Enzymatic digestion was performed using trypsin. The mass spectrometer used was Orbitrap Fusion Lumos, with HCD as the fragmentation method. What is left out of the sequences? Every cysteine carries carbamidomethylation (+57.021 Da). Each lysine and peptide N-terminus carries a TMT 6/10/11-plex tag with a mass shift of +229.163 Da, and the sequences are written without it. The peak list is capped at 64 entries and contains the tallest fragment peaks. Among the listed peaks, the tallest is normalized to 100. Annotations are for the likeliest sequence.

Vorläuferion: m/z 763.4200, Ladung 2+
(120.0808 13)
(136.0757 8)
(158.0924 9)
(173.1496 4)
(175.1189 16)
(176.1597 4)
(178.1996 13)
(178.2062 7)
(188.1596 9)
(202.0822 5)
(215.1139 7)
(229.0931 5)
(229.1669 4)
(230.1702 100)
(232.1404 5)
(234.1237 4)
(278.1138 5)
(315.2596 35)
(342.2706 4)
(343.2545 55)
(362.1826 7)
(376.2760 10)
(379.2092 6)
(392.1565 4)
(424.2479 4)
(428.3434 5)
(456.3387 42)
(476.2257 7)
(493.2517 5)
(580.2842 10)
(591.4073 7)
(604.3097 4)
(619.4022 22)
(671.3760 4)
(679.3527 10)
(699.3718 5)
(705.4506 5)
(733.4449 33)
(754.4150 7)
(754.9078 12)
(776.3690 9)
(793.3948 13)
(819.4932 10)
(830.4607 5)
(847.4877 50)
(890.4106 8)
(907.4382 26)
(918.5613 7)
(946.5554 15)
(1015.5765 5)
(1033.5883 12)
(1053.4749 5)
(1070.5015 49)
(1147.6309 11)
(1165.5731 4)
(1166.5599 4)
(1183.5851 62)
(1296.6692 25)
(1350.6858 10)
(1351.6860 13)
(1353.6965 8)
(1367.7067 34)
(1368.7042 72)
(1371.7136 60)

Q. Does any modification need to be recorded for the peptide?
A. No modification to report.

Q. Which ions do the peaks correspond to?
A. {"y1": 175.12, "y2": 232.14, "y3": 379.21, "y4": 493.25, "y5": 580.28, "y6": 679.35, "y7": 793.39, "y8": 907.44, "y9": 1070.50, "y10": 1183.59, "b1": 343.25, "b2": 456.34, "b3": 619.40, "b4": 733.44, "b5": 847.49, "b6": 946.56, "b7": 1033.59, "b8": 1147.63, "y1-NH3": 158.09, "y2-NH3": 215.11, "y3-NH3": 362.18, "y4-NH3": 476.23, "y7-NH3": 776.37, "y8-NH3": 890.41, "y9-NH3": 1053.47, "y10-H2O": 1165.57, "y10-NH3": 1166.56, "b5-NH3": 830.46, "b7-H2O": 1015.58, "a1": 315.26, "a2": 428.34, "a3": 591.41, "a4": 705.45, "a5": 819.49, "a6": 918.56, "parent-H2O++": 754.42, "parent-NH3++": 754.91, "int SN": 202.08, "int NN": 229.09, "int YN": 278.11, "int YNN": 392.16, "immonium F": 120.08, "immonium Y": 136.08, "tag ion": 230.17}

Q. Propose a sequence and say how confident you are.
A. LLYNNVSNFGR
Posterior probability: 0.99

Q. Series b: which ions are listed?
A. b1, b2, b3, b4, b5, b6, b7 and b8.

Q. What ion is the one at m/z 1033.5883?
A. It is b7 at m/z 1033.5883: the first 7 residues (LLYNNVS), charge 1+.